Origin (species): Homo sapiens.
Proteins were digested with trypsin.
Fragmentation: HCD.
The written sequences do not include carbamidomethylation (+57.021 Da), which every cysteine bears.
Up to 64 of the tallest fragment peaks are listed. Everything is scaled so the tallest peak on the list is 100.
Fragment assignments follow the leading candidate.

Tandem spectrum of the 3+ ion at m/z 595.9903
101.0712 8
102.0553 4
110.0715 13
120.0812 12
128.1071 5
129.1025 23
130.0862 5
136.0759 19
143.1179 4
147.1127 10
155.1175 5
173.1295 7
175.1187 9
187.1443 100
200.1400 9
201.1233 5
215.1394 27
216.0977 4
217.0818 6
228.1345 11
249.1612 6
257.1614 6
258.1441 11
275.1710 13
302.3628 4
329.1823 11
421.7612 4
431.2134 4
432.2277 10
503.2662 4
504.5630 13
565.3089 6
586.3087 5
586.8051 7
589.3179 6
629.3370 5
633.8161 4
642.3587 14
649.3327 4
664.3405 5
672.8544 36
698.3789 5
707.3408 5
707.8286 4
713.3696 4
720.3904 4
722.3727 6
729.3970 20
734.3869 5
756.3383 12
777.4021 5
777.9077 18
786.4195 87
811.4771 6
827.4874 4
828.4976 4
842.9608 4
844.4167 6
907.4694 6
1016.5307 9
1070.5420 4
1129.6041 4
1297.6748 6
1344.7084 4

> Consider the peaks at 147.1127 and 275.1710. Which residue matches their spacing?
The gap comes to 128.0583. The residue that fits is glutamine (Q), residue mass 128.0586.

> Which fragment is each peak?
147.1127  y1
275.1710  y2
1016.5307  y8
1129.6041  y9
565.3089  y9^2
629.3370  y10^2
1344.7084  y11
672.8544  y11^2
729.3970  y12^2
786.4195  y13^2
842.9608  y14^2
215.1394  b2
329.1823  b3
129.1025  y1-H2O
130.0862  y1-NH3
257.1614  y2-H2O
258.1441  y2-NH3
664.3405  y11-NH3^2
720.3904  y12-H2O^2
777.9077  y13-NH3^2
187.1443  a2
173.1295  internal LS-CO
200.1400  internal LN-CO
201.1233  internal LS
216.0977  internal SQ
228.1345  internal LN
101.0712  imm. Q
110.0715  imm. H
120.0812  imm. F

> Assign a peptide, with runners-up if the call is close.
TLNLSQLSFHRVDQK, 99%